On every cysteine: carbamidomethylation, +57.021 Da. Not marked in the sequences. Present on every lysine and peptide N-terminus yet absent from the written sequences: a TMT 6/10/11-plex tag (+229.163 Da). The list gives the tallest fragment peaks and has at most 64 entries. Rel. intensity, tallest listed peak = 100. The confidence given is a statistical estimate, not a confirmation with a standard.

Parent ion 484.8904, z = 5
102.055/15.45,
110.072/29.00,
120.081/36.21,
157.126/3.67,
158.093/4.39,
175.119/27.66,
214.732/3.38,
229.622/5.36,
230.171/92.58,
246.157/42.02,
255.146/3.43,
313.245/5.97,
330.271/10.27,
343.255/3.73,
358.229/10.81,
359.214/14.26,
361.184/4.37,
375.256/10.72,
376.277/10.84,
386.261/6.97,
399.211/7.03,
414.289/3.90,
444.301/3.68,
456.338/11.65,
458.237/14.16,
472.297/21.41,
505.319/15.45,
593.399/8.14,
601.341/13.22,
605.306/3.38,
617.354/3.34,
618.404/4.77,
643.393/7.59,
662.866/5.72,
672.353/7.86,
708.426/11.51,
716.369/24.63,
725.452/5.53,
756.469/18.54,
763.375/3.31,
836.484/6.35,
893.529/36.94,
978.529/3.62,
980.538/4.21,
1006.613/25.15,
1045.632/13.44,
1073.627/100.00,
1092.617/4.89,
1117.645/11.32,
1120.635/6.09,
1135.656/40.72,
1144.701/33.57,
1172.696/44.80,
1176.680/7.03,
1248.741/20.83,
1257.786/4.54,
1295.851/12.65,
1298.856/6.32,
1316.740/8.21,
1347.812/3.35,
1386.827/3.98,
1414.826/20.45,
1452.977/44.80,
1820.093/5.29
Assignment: ELEDKVIELHKSHR - 99%
Molecular formula: C99[13C]12H185N26[15N]3O30 | Calculated mass: 2419.4156 Da | Mass error: +0.0 ppm | Cleavages seen: 12 of 13 | Protein: Band 4.1-like protein 3 (EPB41L3, Q9Y2J2) | Protein positions: 262-275 | Taxon: Homo sapiens | Precursor neutral mass: 2419.416 Da | Residues the ladder does not order: S12-H13
Fragment ions:
ion	m/z
b(5)	1073.627
cleaved tag	230.171
b(6)	1172.696
y(7)	1135.656
y(5)	893.529
a(6)	1144.701
immonium H	110.072
y(1)	175.119
y(6)	1006.613
b(4)	716.369
b(2)	472.297
y(8)	1248.741
b(8)	1414.826
y(4)	756.469
immonium E	102.055
b(1)	359.214
a(5)	1045.632
b(3)	601.341
y(7)-H2O	1117.645
b(7)^2	643.393
y(3)	399.211
y(11)	1820.093
y(1)-NH3	158.093
a(8)	1386.827
a(2)	444.301
y(9)	1347.812

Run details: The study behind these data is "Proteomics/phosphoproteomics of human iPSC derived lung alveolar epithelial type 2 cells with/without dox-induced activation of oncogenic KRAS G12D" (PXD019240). The sample is from Homo sapiens. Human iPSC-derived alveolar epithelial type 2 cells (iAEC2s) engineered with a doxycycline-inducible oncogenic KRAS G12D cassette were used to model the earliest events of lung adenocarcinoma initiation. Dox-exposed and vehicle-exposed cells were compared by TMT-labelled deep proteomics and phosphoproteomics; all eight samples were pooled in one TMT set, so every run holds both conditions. The digestion used trypsin. The instrument was Q Exactive HF-X. Note that fragments of known charge are reported as if singly charged.